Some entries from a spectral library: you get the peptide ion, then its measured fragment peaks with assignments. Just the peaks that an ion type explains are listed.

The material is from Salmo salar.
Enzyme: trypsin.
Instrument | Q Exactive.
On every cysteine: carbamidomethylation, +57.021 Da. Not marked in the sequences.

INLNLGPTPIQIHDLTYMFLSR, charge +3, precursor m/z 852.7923
171.112 6 int. LG
175.119 6 y1
199.107 5 int. PT
200.139 20 a2
211.107 18 b2-NH3
228.134 100 b2
256.129 8 int. GPT
262.150 5 y2
285.155 5 int. NLG
324.192 4 b3-NH3
339.202 34 int. PIQ
342.176 15 int. NLN
375.234 5 y3
452.287 8 int. PIQI
455.260 18 b4
522.302 8 y4
568.345 7 b5
589.348 4 int. PIQIH
608.336 4 b6-NH3
641.814 5 y10^2
653.341 7 y5
704.371 4 int. PIQIHD
753.876 8 y12-NH3^2
754.378 9 y12-NH3^2 13C
816.402 9 y6
867.455 19 y14^2
917.452 13 y7
1030.537 21 y8
1031.540 23 y8 13C
1145.564 22 y9
1146.566 27 y9 13C
1282.623 38 y10
1283.625 57 y10 13C
1395.707 15 y11
1396.709 26 y11 13C
1506.749 4 y12-NH3
1507.744 6 y12-NH3 13C
1523.760 7 y12
1733.901 5 y14
Reliability: 98%